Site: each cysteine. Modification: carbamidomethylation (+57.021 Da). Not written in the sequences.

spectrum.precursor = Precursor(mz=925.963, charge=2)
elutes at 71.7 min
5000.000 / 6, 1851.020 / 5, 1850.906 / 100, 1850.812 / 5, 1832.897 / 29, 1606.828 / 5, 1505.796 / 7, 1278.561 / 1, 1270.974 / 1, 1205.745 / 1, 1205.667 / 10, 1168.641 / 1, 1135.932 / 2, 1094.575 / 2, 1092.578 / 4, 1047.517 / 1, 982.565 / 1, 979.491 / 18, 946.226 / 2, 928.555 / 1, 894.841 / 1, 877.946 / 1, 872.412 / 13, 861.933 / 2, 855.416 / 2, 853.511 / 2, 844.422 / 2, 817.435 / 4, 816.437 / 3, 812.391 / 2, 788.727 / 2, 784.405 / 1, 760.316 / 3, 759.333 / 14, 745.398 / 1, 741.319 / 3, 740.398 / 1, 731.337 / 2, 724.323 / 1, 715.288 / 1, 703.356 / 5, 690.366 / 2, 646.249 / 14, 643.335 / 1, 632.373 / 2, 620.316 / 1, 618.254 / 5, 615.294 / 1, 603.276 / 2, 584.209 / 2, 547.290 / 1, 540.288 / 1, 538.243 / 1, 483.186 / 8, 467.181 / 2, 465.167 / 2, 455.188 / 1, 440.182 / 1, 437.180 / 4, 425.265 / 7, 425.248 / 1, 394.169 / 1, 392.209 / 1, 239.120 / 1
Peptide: EDTHYLLYIYDHLR
Reliability: 0.99
PTMs: none
Chemical formula: C86H123N21O25
Calculated mass: 1849.8999 Da
Cleavages seen: 10 of 13
Precursor neutral mass: 1849.911 Da
Residues whose order the peaks leave open: E1-D2, H12-R14
Labelled peaks: {"425.265": "y3", "455.188": "a4", "465.167": "b4-H2O", "483.186": "b4", "540.288": "y4", "618.254": "a5", "646.249": "b5", "703.356": "y5", "731.337": "a6", "741.319": "b6-H2O", "759.333": "b6", "816.437": "y6", "844.422": "a7", "872.412": "b7", "979.491": "y7", "1092.578": "y8", "1205.667": "y9", "1505.796": "y11", "1606.828": "y12", "1850.906": "precursor"}

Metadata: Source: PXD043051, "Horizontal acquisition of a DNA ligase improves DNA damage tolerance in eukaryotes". The sample was sourced from Adineta vaga. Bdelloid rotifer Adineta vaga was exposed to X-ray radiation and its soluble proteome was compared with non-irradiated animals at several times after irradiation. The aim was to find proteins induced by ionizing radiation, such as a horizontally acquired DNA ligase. The sample: material: whole animal soluble protein extract. Proteolysis: trypsin. Spectra from timsTOF Pro.